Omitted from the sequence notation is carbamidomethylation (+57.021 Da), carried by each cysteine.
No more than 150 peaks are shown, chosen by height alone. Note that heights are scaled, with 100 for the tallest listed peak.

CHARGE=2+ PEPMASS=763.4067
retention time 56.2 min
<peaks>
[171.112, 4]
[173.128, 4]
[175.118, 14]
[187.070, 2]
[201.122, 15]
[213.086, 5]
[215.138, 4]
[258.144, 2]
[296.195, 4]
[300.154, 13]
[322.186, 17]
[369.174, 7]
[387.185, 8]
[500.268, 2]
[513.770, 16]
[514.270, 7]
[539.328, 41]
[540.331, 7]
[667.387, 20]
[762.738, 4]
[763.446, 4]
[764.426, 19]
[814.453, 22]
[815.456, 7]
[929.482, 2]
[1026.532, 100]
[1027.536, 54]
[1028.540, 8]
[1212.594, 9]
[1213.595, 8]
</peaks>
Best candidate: LSLGEPDFGAPPAVR
Match confidence: secure, 99%
Formula: C69H108N18O21
Monoisotopic mass: 1524.7936 Da
Matched intensity: 87%
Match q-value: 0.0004
Peak labels: 171.112 = int. LG; 173.128 = a2; 175.118 = y1; 187.070 = int. GE; 201.122 = b2; 213.086 = int. PD; 258.144 = int. SLG; 296.195 = b3-H2O; 300.154 = int. LGE; 387.185 = int. SLGE; 500.268 = b5; 513.770 = y10²⁺; 514.270 = y10²⁺ isotope; 539.328 = y5; 540.331 = y5 isotope; 667.387 = y7; 814.453 = y8; 815.456 = y8 isotope; 929.482 = y9; 1026.532 = y10; 1027.536 = y10 isotope; 1028.540 = y10 2nd isotope; 1212.594 = y12; 1213.595 = y12 isotope

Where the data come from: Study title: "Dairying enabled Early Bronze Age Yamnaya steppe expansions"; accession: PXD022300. Experimental condition: organism: Homo sapiens; material: dental calculus (ancient). The digesting enzyme was trypsin. The mass spectrometer used for acquisition was Q Exactive HF.